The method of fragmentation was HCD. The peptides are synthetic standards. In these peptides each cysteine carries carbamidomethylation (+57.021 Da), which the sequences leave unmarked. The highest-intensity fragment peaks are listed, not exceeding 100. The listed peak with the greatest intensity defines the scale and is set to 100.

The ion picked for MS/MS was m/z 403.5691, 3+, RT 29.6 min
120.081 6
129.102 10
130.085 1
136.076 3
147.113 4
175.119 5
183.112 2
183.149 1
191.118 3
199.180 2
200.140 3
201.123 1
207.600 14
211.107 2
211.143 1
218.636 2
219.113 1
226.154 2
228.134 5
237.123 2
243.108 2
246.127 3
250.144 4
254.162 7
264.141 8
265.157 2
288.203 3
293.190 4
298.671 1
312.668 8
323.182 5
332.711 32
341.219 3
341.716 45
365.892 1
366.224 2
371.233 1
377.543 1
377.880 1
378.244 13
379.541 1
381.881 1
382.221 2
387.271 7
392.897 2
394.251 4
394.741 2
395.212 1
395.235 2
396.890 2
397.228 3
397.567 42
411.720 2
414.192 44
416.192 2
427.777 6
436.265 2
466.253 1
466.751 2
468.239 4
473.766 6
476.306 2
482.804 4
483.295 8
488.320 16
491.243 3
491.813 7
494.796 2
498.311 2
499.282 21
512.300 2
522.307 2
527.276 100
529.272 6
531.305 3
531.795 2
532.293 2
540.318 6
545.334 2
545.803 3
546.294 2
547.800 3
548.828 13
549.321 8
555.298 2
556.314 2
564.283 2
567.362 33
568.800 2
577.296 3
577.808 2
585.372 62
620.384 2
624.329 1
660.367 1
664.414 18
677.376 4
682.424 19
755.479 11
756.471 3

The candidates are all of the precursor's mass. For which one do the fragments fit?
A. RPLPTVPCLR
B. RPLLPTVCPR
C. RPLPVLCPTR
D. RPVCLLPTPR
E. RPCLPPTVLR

E, peptide RPCLPPTVLR. Matched b and y ions: 5 for A, 2 for B, 2 for C, 2 for D and 16 for E.

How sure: confident, 99%
Fragment assignments: y1 175.119, y2 288.203, y3 387.271, y4 488.320, y5 585.372, y5++ 293.190, y6 682.424, y6++ 341.716, b2 254.162, b3 414.192, b3++ 207.600, b4 527.276, b4++ 264.141, b5 624.329, b5++ 312.668, b7++ 411.720, y5-H2O 567.362, y6-H2O 664.414, y6-H2O++ 332.711, a4 499.282, prec-H2O+++ 397.567, TV-H2O internal 183.112, LP-CO internal 183.149, TV internal 201.123, LP internal 211.143